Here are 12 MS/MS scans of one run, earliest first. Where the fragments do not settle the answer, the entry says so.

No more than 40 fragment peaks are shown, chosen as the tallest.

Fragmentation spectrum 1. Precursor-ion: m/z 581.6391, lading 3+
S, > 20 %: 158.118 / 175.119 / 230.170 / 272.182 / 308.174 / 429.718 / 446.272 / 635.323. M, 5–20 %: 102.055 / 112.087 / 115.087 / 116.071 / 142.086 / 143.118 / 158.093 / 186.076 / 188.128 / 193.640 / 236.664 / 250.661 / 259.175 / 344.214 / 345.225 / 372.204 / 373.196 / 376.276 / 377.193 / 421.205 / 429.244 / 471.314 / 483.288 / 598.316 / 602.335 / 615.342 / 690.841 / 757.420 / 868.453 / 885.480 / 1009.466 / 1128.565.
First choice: (+229.16)-RNDQDQD(-18.01)TITGLR (confidence 80%); or (+229.16)-RNDQDQDT(-18.01)ITGLR (confidence 10%)
Interpreted peaks (first sequence): 112.087 is immonium R-17; 158.093 is y1-17; 175.119 is y1; 193.640 is b1(2+); 230.170 is tag ion; 250.661 is b2(2+); 308.174 is b3(2+); 345.225 is y3; 372.204 is b4(2+); 421.205 is b5-17(2+); 429.244 is y4-17; 429.718 is b5(2+); 446.272 is y4; 483.288 is b2-17; 598.316 is b3-17; 615.342 is b3; 690.841 is b10-18(2+); 757.420 is y7; 868.453 is y8-17; 885.480 is y8; 1128.565 is y10

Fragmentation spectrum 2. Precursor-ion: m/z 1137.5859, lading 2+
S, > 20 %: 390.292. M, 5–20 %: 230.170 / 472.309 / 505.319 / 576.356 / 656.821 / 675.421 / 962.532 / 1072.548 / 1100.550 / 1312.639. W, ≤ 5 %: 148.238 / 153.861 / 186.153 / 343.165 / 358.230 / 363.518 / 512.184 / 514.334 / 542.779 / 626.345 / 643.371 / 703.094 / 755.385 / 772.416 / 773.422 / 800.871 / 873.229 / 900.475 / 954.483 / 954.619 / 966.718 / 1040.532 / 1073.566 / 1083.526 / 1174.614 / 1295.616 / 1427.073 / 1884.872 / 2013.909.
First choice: not identified

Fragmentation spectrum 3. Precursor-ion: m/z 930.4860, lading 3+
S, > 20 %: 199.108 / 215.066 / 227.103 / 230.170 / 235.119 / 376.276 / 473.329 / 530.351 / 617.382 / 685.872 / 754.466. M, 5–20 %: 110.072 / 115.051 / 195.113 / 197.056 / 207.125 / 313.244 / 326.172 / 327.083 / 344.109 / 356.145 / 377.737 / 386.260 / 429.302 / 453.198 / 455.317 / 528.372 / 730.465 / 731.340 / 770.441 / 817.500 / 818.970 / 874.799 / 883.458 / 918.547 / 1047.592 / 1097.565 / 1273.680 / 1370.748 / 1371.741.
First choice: (+229.16)-NEPEVAK(+100.02)PHSPPEETSISGPK(+229.16) isolated at M+1 (confidence 90%)
Interpreted peaks: 110.072 is immonium H; 230.170 is tag ion; 326.172 is PEV internal; 356.145 is EPE internal; 376.276 is y1; 453.198 is PPEE internal; 455.317 is y2-18; 473.329 is y2; 530.351 is y3; 617.382 is y4; 685.872 is y11(2+); 730.465 is y5; 817.500 is y6; 918.547 is y7; 1047.592 is y8; 1097.565 is b7; 1273.680 is y10; 1370.748 is y11; 1371.741 is y11 13C

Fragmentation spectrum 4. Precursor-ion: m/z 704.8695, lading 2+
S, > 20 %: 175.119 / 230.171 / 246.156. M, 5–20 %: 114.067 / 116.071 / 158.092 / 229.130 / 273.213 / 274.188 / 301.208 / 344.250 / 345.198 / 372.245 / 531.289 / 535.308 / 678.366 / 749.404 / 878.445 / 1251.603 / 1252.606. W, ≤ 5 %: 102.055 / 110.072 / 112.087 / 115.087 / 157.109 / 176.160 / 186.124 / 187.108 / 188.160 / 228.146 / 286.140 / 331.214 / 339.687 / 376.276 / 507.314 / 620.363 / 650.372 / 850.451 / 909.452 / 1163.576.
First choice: (+229.16)-AAYE(+14.02)AELGDAR (confidence 90%)
Precursor error: +3.4 ppm
Interpreted peaks: 102.055 is immonium E; 112.087 is immonium R-17; 157.109 is y1-18; 158.092 is y1-17; 175.119 is y1; 228.146 is y2-18; 229.130 is y2-17; 230.171 is tag ion; 246.156 is y2; 273.213 is a1; 286.140 is LGD internal; 301.208 is b1; 344.250 is a2; 372.245 is b2; 507.314 is a3; 531.289 is y5; 535.308 is b3; 650.372 is a4; 678.366 is b4; 749.404 is b5; 850.451 is a6; 878.445 is b6; 1163.576 is b9

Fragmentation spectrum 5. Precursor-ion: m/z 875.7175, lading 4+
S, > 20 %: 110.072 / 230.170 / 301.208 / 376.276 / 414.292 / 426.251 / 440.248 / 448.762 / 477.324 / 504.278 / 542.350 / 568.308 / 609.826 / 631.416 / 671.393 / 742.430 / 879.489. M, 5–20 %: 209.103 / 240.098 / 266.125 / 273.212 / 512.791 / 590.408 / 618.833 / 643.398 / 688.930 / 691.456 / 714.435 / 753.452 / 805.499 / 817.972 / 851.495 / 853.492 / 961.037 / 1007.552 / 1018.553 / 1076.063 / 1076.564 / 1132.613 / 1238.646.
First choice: (+229.16)-ALQEAHQQTLDDSQAEEDK(+229.16)VNTLTK(+229.16) (confidence 75%)
Interpreted peaks: 110.072 is immonium H; 209.103 is AH internal; 230.170 is tag ion; 266.125 is HQ internal; 273.212 is a1; 301.208 is b1; 376.276 is y1; 414.292 is b2; 440.248 is b6(2+); 477.324 is y2; 504.278 is b7(2+); 542.350 is b3; 568.308 is b8(2+); 590.408 is y3; 609.826 is b9-18(2+); 618.833 is b9(2+); 631.416 is y7(2+); 643.398 is a4; 671.393 is b4; 688.930 is y8(2+); 691.456 is y4; 714.435 is a5; 742.430 is b5; 753.452 is y9(2+); 805.499 is y5; 817.972 is y10(2+); 851.495 is a6; 853.492 is y11(2+); 879.489 is b6; 961.037 is y13(2+); 1007.552 is b7; 1018.553 is y14(2+); 1076.063 is y15(2+); 1076.564 is y15(2+) 13C; 1132.613 is y16(2+); 1238.646 is y18-17(2+)

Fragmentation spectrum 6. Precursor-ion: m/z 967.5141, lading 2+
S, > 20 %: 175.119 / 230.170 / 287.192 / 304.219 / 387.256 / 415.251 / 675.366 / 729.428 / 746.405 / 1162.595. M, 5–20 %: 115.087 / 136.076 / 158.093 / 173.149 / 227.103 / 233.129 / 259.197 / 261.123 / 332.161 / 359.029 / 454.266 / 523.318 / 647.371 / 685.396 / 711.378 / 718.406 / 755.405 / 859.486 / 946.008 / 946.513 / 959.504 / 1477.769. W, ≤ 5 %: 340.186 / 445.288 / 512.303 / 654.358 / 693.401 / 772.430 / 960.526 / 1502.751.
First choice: (+229.16)-GQPYAITSDTPELRR isolated at M+1 (confidence 90%)
Interpreted peaks: 136.076 is immonium Y; 158.093 is y1-17; 175.119 is y1; 227.103 is PE internal; 230.170 is tag ion; 233.129 is PY-28 internal; 259.197 is a1; 261.123 is PY internal; 287.192 is b1; 332.161 is PYA internal; 340.186 is PEL internal; 387.256 is a2; 415.251 is b2; 512.303 is b3; 647.371 is a4; 675.366 is b4; 711.378 is y12(2+); 718.406 is a5; 746.405 is b5; 859.486 is b6; 1162.595 is b9

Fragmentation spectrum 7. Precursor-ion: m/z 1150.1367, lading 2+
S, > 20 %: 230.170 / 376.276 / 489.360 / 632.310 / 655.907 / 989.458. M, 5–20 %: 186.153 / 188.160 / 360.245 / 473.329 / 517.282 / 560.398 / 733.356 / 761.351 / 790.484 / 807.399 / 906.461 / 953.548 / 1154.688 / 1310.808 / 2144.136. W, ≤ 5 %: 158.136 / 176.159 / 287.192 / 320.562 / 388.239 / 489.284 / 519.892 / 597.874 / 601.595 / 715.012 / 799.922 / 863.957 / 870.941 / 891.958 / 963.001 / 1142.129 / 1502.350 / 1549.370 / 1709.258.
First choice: (+229.16)-GTEDELDK(+229.16)YSE(+14.02)ALK(+229.16) (confidence 90%)
Precursor error: +1.1 ppm
Interpreted peaks: 230.170 is tag ion; 287.192 is b1; 360.245 is a2; 376.276 is y1; 388.239 is b2; 489.284 is a3; 489.360 is y2; 517.282 is b3; 560.398 is y3; 632.310 is b4; 655.907 is y7(2+); 733.356 is a5; 761.351 is b5; 790.484 is y5; 953.548 is y6; 989.458 is b7; 1310.808 is y7

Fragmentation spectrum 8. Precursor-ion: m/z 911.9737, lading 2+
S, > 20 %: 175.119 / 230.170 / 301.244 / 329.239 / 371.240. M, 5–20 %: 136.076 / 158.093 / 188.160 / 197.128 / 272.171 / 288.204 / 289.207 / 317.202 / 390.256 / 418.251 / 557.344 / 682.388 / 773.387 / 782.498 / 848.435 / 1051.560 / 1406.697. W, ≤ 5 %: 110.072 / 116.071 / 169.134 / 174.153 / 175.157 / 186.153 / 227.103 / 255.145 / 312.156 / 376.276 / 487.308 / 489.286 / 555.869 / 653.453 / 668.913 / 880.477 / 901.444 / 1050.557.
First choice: (+229.16)-STPE(+14.02)DQILYQTER (confidence 30%); or (+229.16)-STPED(+14.02)QILYQTER (confidence 5%)
Interpreted peaks (first sequence): 136.076 is immonium Y; 158.093 is y1-17; 175.119 is y1; 230.170 is tag ion; 289.207 is a1; 317.202 is b1; 390.256 is a2; 418.251 is b2; 487.308 is a3; 773.387 is b5; 901.444 is b6; 1050.557 is y8; 1051.560 is y8 13C

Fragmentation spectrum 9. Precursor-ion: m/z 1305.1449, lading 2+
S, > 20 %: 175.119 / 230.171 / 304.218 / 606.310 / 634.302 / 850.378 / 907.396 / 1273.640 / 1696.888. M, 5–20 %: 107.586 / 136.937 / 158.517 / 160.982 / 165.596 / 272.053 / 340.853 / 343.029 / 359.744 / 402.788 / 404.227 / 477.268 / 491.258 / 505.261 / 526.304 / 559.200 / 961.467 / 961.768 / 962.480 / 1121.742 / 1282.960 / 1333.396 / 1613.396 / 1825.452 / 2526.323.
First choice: (+229.16)-GW(+31.99)ETDGPPAVLSIM(+15.99)AQSTSTQR (confidence 35%)
Interpreted peaks: 175.119 is y1; 230.171 is tag ion; 404.227 is y3; 477.268 is a2; 491.258 is y4; 505.261 is b2; 606.310 is a3; 634.302 is b3; 850.378 is b5; 907.396 is b6; 961.467 is y9-64

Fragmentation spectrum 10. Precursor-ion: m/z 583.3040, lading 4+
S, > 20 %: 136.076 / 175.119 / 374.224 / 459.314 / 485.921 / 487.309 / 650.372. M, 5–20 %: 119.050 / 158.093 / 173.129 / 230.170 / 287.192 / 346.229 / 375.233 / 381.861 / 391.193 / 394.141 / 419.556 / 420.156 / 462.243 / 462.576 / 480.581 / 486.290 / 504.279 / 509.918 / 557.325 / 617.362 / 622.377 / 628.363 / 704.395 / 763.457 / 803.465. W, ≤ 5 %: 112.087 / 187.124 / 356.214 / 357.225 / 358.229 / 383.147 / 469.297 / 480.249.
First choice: (+229.16)-GSIYLAGQNLQDVSLESLR plus a calcium ion in place of two protons (+37.947 Da), site not determined (confidence 90%)
Interpreted peaks: 112.087 is immonium R-17; 136.076 is immonium Y; 158.093 is y1-17; 175.119 is y1; 230.170 is tag ion; 287.192 is b1; 346.229 is a2; 356.214 is b2-18; 357.225 is y3-18; 374.224 is b2; 375.233 is y3; 459.314 is a3; 469.297 is b3-18; 487.309 is b3; 504.279 is y4; 617.362 is y5; 622.377 is a4; 650.372 is b4; 704.395 is y6; 763.457 is b5; 803.465 is y7

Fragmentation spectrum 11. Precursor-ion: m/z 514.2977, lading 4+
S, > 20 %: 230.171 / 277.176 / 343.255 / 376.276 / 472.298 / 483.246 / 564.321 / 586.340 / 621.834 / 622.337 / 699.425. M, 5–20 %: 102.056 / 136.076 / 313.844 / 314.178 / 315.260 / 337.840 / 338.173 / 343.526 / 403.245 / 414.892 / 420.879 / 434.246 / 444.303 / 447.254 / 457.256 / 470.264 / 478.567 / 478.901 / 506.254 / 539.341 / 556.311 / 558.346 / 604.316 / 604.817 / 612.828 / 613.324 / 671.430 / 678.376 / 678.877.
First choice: (+229.16)-LENLIDVPLIQYK(+229.16) plus a calcium ion in place of two protons (+37.947 Da), site not determined (confidence 90%)
Interpreted peaks: 102.056 is immonium E; 136.076 is immonium Y; 230.171 is tag ion; 315.260 is a1; 343.255 is b1; 376.276 is y1; 444.303 is a2; 470.264 is ENLI internal; 472.298 is b2; 539.341 is y2; 558.346 is a3; 586.340 is b3; 612.828 is y8-18(2+); 613.324 is y8-17(2+); 621.834 is y8(2+); 622.337 is y8(2+) 13C; 671.430 is a4; 678.376 is y9(2+); 678.877 is y9(2+) 13C; 699.425 is b4

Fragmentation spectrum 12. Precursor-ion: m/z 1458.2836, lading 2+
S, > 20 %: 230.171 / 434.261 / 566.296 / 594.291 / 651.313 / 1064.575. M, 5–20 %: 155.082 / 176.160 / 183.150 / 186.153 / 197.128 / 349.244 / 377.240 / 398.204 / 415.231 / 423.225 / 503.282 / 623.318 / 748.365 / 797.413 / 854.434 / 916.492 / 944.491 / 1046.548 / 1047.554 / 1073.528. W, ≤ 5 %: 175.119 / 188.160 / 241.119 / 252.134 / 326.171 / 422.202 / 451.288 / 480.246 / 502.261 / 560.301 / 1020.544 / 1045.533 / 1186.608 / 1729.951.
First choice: (+229.16)-FGC(+57.02)GPPVEIGPILAVDPLGPPTSPE(+14.02)R (confidence 90%)
Precursor error: +2.1 ppm
Interpreted peaks: 155.082 is GP internal; 175.119 is y1; 197.128 is PV internal; 230.171 is tag ion; 241.119 is PE(+14.02) internal; 252.134 is GPP internal; 326.171 is PVE internal; 349.244 is a1; 377.240 is b1; 398.204 is y3-17; 415.231 is y3; 423.225 is PPVE internal; 434.261 is b2; 480.246 is PPTSP internal; 502.261 is y4; 566.296 is a3; 594.291 is b3; 623.318 is a4; 651.313 is b4; 748.365 is b5; 797.413 is y7; 854.434 is y8; 916.492 is a7; 944.491 is b7; 1045.533 is a8; 1047.554 is y10-17; 1064.575 is y10; 1073.528 is b8; 1186.608 is b9; 1729.951 is y17

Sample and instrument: Taxonomy: Mus musculus. Proteins were subjected to digestion with trypsin. Instrument = Q Exactive; fragmentation = HCD.